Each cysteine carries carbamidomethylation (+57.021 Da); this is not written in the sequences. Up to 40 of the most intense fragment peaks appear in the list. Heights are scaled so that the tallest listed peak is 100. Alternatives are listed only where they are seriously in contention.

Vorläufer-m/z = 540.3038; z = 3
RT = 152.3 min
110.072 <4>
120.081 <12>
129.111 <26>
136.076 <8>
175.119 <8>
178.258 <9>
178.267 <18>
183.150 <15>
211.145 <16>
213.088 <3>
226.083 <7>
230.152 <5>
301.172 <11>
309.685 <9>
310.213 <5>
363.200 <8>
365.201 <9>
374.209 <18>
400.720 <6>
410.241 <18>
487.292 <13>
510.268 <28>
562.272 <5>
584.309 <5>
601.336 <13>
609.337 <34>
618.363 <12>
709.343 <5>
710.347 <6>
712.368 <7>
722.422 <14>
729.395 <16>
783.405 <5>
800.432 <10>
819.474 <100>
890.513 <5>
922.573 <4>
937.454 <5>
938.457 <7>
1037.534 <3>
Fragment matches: {"y1": 175.12, "y3": 363.20, "y4": 510.27, "y5": 609.34, "y6": 722.42, "y7": 819.47, "y7++": 410.24, "y8": 890.51, "b2": 211.15, "b3": 374.21, "b4": 487.29, "b5": 601.34, "b6": 729.40, "b7": 800.43, "b5-NH3": 584.31, "b6-NH3": 712.37, "b7-NH3": 783.41, "a2": 183.15, "int(PLV)": 310.21, "imm. F": 120.08, "imm. Y": 136.08}
ID: PLYLNQAPLVFTSR
Confidence: 0.99
Modified residues: none
Elemental formula: C76H119N19O20
Precursor mass error: +1.0 ppm
Explained intensity: 70%
Cleavages seen: 11 of 13
Protein: UDP-glucose 6-dehydrogenase (rkpK, Q2K584)
Position in protein: 183-196
Measured neutral mass: 1617.890 Da

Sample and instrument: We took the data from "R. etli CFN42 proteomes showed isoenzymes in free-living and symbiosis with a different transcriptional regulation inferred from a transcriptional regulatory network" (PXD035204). This one is from Rhizobium etli CFN 42. The sample: strain: CFN42; material: free-living cells; setting: free-living culture; time: 6 h growth; medium: minimal medium with ammonium chloride and succinate. Peptides were produced with trypsin as the protease. Mass spectrometer LTQ, fragmentation HCD.